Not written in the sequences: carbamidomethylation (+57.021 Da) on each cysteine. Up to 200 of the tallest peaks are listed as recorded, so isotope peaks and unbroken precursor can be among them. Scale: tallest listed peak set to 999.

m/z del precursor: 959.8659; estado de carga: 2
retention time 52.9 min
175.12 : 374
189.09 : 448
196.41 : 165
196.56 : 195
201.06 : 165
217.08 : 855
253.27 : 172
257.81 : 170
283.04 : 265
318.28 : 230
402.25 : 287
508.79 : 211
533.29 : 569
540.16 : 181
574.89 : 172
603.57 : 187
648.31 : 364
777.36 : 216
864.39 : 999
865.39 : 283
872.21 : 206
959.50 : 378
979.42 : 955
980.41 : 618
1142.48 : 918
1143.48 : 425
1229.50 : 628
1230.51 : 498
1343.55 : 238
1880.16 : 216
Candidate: SEEDDNSYDSEDMNIR
Certainty: 99%
Alternatives: nothing close
Elemental formula: C74H111N21O37S
Calculated mass: 1917.7170 Da
Precursor mass error: +0.1 ppm
Explained intensity: 75%
Backbone bonds with an ion: 11 of 15
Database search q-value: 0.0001
Protein match: Complement C3-like (LOC115576905, A0A671YCL8)
Position in protein: 739-754
Species: Sparus aurata
Residues the ladder does not order: S1-E2, E3-D5, N14-I15
Matched peaks: 175.12 y1+ | 189.09 a2+ | 217.08 b2+ | 402.25 y3+ | 533.29 y4+ | 648.31 y5+ | 777.36 y6+ | 864.39 y7+ | 865.39 y7+ iso1 | 979.42 y8+ | 980.41 y8+ iso1 | 1142.48 y9+ | 1143.48 y9+ iso1 | 1229.50 y10+ | 1230.51 y10+ iso1 | 1343.55 y11+

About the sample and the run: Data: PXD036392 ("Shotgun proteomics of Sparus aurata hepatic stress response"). The biological material was derived from Sparus aurata. Experimental condition: material: liver; trial: overcrowding; time: 54 days. Proteins were proteolysed with trypsin. Acquisition instrument: Q Exactive.